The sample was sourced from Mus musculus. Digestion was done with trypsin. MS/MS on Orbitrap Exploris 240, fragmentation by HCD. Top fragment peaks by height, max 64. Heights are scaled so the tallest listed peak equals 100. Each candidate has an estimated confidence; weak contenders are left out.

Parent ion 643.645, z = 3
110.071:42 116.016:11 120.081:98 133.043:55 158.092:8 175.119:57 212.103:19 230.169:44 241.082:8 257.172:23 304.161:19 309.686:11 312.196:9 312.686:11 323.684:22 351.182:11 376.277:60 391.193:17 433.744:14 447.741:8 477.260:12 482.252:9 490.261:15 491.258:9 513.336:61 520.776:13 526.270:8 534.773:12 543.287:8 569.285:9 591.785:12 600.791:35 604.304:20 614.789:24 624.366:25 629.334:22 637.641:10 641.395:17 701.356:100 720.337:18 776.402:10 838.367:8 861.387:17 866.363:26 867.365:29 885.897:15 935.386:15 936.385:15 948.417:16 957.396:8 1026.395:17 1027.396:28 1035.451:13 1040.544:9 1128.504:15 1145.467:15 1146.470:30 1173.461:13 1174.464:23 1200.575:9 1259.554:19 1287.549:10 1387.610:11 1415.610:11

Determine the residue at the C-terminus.
Arginine, written R.

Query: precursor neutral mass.
1927.913 Da. Working: subtract the proton mass 1.00728 from the m/z, then multiply by 3.

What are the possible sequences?
1. [TMT6plex]-RMEFTSSC[Carbamidomethyl]PNVSER | confident

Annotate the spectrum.
y6 = 701.356, imm. F = 120.081, y1 = 175.119, imm. C(cam) = 133.043, intact tag = 230.169, b8 2+ = 614.789, b3 2+ = 323.684, y5 = 604.304, y2 = 304.161, b10 2+ = 720.337, y7 = 861.387, y3 = 391.193, y8 = 948.417, y4 = 490.261, y9 = 1035.451, b7 2+ = 534.773, y6 2+ = 351.182, b4-NH3 = 776.402, precursor-H2O 3+ = 637.641, b6 2+ = 491.258, b6-H2O 2+ = 482.252, b5 2+ = 447.741, y1-NH3 = 158.092

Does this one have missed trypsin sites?
Yes, 1; the enzyme did not cut after R1.